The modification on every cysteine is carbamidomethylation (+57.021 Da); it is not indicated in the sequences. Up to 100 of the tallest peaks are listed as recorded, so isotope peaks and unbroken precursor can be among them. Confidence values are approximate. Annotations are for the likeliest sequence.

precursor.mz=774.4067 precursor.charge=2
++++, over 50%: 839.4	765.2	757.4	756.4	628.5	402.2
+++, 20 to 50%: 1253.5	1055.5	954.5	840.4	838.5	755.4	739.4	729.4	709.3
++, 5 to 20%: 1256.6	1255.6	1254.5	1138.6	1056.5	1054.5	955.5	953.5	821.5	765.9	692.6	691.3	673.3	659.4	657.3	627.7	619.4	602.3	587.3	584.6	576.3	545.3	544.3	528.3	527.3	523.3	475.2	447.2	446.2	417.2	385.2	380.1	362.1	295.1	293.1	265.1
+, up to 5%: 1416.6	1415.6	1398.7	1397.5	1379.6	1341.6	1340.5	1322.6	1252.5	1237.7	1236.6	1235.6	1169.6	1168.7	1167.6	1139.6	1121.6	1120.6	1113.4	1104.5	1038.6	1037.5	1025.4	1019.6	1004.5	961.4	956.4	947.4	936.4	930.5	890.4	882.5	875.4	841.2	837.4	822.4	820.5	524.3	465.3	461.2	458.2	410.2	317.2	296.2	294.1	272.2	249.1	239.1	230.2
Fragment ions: 265.1 -> a2; 293.1 -> b2; 295.1 -> y3; 362.1 -> b3-H2O; 380.1 -> b3; 410.2 -> y4; 465.3 -> a4; 475.2 -> b4-H2O; 523.3 -> y5; 528.3 -> y10++; 576.3 -> b5-H2O; 619.4 -> y12-H2O++; 628.5 -> y12++; 691.3 -> b6-H2O; 709.3 -> b6; 765.2 -> p-H2O++; 821.5 -> y8-H2O; 839.4 -> y8; 840.4 -> y8 isotope; 936.4 -> y9-H2O; 954.5 -> y9; 955.5 -> y9 isotope; 1025.4 -> b9; 1037.5 -> y10-H2O; 1055.5 -> y10; 1056.5 -> y10 isotope; 1120.6 -> b10-H2O; 1138.6 -> b10; 1139.6 -> b10 isotope; 1168.7 -> y11; 1169.6 -> y11 isotope; 1235.6 -> b11-H2O; 1236.6 -> b11-NH3; 1253.5 -> b11; 1254.5 -> b11 isotope; 1322.6 -> b12-H2O; 1340.5 -> b12; 1341.6 -> b12 isotope; 1379.6 -> b13-H2O; 1397.5 -> b13; 1398.7 -> b13 isotope
What it could be:
- YESLTDPSK(+4)LDSGK(+4) | 99%
Elemental formula: C66H98[2H]8N16O26 | Calculated monoisotopic mass: 1546.7966 Da | Explained intensity: 52% | Bond coverage: 10 of 13 | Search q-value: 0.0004 | Neutral mass: 1546.799 Da

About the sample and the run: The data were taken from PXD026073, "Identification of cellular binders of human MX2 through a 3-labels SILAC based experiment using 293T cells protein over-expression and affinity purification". This sample is of Homo sapiens origin. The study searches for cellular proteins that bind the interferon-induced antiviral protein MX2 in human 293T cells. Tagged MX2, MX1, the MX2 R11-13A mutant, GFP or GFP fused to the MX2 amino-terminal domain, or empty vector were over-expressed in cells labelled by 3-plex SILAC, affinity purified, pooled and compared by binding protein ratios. Experimental condition: strain: 293T; material: cell lysate; extract: streptavidin affinity purification. The enzyme used for digestion was trypsin. Analysis was carried out on LTQ Orbitrap Velos. Fragment tolerance: 0.5 m/z.